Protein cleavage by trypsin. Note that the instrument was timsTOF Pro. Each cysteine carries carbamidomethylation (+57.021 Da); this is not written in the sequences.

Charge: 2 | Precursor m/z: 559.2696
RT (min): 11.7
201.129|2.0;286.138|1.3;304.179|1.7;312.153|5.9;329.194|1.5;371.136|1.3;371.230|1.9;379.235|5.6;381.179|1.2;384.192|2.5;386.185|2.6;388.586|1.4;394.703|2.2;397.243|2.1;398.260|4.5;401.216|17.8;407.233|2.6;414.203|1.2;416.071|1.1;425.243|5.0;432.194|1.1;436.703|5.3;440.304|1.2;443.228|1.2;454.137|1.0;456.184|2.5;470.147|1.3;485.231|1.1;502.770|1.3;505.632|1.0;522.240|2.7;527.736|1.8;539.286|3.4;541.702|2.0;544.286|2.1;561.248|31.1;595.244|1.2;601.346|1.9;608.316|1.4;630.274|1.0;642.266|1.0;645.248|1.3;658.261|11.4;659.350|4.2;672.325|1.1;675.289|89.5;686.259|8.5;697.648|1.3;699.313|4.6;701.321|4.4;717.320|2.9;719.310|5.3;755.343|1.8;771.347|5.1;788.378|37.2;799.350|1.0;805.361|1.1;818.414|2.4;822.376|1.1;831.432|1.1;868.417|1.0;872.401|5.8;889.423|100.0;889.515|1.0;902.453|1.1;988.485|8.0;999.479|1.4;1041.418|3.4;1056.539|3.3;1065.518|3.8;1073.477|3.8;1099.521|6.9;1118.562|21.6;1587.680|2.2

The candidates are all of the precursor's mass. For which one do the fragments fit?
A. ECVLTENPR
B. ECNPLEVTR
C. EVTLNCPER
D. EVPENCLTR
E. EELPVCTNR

C (EVTLNCPER). Tally of matched b and y ions: 1 for A, 1 for B, 7 for C, 2 for D and 1 for E.

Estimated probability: 99%
What each peak is: y3 (401.22); y4 (561.25); y5 (675.29); y6 (788.38); y7 (889.42); y8 (988.49); b6 (717.32); y3-NH3 (384.19); y5-NH3 (658.26); y6-NH3 (771.35); y7-NH3 (872.40); y7-NH3²⁺ (436.70); b3-H2O (312.15); b4-H2O (425.24); b5-H2O (539.29); b6-H2O (699.31)